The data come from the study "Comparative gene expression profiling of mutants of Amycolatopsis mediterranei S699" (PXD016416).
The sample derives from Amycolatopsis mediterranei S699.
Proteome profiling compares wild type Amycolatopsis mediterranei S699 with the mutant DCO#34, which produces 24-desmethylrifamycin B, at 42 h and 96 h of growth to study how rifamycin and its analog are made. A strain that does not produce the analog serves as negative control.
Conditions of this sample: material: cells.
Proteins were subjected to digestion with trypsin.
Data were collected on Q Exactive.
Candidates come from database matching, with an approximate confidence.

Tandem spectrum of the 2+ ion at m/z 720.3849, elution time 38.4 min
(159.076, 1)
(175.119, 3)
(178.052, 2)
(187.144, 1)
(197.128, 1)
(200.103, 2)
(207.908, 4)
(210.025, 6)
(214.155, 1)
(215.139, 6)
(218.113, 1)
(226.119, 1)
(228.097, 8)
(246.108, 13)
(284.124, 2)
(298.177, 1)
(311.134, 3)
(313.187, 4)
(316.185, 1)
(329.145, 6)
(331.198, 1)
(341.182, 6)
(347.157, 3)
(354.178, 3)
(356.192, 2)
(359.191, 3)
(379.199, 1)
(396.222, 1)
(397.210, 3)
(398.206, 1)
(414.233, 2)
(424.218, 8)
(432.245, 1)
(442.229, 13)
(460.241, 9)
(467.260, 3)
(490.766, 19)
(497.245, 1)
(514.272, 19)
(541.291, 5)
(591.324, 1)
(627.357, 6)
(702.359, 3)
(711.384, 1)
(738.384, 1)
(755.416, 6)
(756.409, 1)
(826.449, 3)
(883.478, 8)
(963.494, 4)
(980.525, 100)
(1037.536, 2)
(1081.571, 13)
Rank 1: SGTLTPGAQLPNQR (very strong)
Formula: C60H102N20O21
Calculated mass: 1438.7528 Da
Precursor error: +1.7 ppm
Explained intensity: 83%
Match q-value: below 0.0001
Protein match: GntR family transcriptional regulator (RAM_31645, A0A9R0UBF1)
Protein's organism: Amycolatopsis mediterranei
Precursor neutral mass: 1438.755 Da
Peak annotations: 175.119 is y1 +R; 514.272 is y4 +PNQ; 627.357 is y5 +L; 755.416 is y6 +Q; 826.449 is y7 +A; 883.478 is y8 +G; 980.525 is y9 +P; 490.766 is y9²⁺; 1081.571 is y10 +T; 541.291 is y10²⁺; 246.108 is b3 +SGT; 359.191 is b4 +L; 460.241 is b5 +T; 497.245 is y4-NH3; 738.384 is y6-NH3; 963.494 is y9-NH3; 228.097 is b3-H2O; 341.182 is b4-H2O; 442.229 is b5-H2O; 218.113 is a3; 331.198 is a4; 432.245 is a5; 711.384 is p-H2O²⁺; 159.076 is internal-GT; 187.144 is internal-TL-CO; 197.128 is internal-TL-H2O; 200.103 is internal-AQ; 215.139 is internal-TL; 226.119 is internal-PGA; 298.177 is internal-TLT-H2O; 313.187 is internal-AQL; 316.185 is internal-TLT; 354.178 is internal-PGAQ; 467.260 is internal-PGAQL